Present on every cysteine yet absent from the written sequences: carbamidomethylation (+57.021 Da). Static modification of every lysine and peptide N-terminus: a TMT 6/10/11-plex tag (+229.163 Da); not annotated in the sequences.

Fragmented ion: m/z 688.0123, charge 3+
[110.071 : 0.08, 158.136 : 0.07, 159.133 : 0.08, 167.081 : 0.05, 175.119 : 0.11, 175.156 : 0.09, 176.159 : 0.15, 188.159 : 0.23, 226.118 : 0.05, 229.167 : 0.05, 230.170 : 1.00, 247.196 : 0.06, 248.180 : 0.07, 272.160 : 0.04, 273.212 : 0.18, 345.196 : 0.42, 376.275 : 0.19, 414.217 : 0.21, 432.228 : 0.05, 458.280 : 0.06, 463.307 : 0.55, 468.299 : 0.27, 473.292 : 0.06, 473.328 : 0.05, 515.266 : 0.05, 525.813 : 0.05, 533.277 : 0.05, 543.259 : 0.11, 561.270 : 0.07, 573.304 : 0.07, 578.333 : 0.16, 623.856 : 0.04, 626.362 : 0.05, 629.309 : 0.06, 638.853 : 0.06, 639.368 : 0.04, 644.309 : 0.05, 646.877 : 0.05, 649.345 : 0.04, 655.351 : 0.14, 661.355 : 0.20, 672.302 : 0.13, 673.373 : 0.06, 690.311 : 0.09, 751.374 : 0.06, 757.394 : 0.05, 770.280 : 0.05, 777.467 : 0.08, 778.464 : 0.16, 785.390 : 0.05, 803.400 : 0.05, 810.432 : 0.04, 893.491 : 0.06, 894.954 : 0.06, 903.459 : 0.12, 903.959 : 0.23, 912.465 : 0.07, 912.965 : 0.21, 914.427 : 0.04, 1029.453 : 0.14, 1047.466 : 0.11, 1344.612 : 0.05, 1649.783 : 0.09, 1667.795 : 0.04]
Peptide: DS(+79.97)EELEDKDSK [confident, 99%]
Mass error: +1.3 ppm
Intensity explained: 49%
Backbone bonds with an ion: 7 of 10
Species: Homo sapiens
Residues the ladder does not order: S2-E4, L5-E6
Annotation: y1 = 376.275; y2 = 463.307; y3 = 578.333; y4²⁺ = 468.299; y5²⁺ = 525.813; y7²⁺ = 646.877; b1 = 345.196; b4 = 770.280; y10-H3PO4²⁺ = 810.432; b2-H3PO4 = 414.217; b3-H3PO4 = 543.259; b4-H3PO4 = 672.302; b5-H3PO4 = 785.390; b6-H3PO4 = 914.427; b7-H3PO4 = 1029.453; b9-H3PO4²⁺ = 751.374; precursor-H3PO4³⁺ = 655.351; whole tag = 230.170

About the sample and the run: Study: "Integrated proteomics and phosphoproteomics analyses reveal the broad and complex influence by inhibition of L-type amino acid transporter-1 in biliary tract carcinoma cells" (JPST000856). Sample source (organism): Homo sapiens. Experimental condition: strain: KKU-100; material: biliary tract cancer cells; extract: IMAC phosphopeptide enrichment. Digestion enzyme: trypsin. Run on Q Exactive.